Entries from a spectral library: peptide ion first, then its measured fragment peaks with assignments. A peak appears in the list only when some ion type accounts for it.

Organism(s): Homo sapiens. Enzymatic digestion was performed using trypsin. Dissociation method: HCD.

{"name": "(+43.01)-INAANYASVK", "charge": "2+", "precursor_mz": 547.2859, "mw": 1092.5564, "peaks": [[129.102,100,"a(1)"],[130.086,14,"y(1)-NH3"],[136.076,34,"Imm-Y"],[147.113,31,"y(1)"],[157.097,32,"b(1)"],[158.093,35,"NA-CO internal"],[186.088,13,"NA internal"],[254.113,10,"b(2)-NH3"],[271.140,37,"b(2)"],[278.113,11,"NY internal"],[333.213,19,"y(3)"],[342.177,11,"b(3)"],[349.151,11,"ANY internal"],[404.251,22,"y(4)"],[567.315,12,"y(5)"],[681.357,21,"y(6)"],[752.394,37,"y(7)"],[823.432,22,"y(8)"],[920.447,10,"y(9)-NH3"],[937.474,29,"y(9)"]]}
Chance of being right: 99%

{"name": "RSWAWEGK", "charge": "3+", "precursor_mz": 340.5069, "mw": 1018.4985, "peaks": [[112.088,4,"Imm-R-NH3"],[129.103,46,"y(1)-H2O"],[130.086,27,"y(1)-NH3"],[147.113,32,"y(1)"],[159.092,100,"Imm-W"],[186.124,6,"y(2)-H2O"],[204.135,37,"y(2)"],[227.115,5,"b(2)-NH3"],[244.140,15,"b(2)"],[315.167,38,"y(3)-H2O"],[333.177,6,"y(3)"],[402.225,20,"a(3)"],[430.220,26,"b(3)"],[473.264,25,"a(4)"],[501.258,25,"b(4)"],[519.258,20,"y(4)"],[590.290,4,"y(5)"]]}
Chance of being right: 99%

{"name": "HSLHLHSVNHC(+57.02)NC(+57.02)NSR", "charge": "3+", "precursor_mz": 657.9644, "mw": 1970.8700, "peaks": [[110.072,100,"Imm-H"],[225.098,27,"b(2)"],[251.150,11,"LH internal"],[338.182,12,"b(3)"],[397.706,11,"b(7)-H2O++"],[406.714,4,"b(7)++"],[474.182,14,"y(7)++"],[531.202,4,"y(8)++"],[536.222,7,"y(4)"],[560.332,8,"a(5)"],[588.326,10,"b(5)"],[624.253,7,"y(10)++"],[650.268,12,"y(5)"],[651.960,21,"p-H2O+++"],[692.782,19,"y(11)++"],[749.323,4,"y(12)++"],[810.296,29,"y(6)"],[817.857,8,"y(13)++"],[874.399,12,"y(14)++"],[917.919,14,"y(15)++"],[947.351,10,"y(7)"],[1061.394,12,"y(8)"],[1247.493,8,"y(10)"]]}
Chance of being right: 99%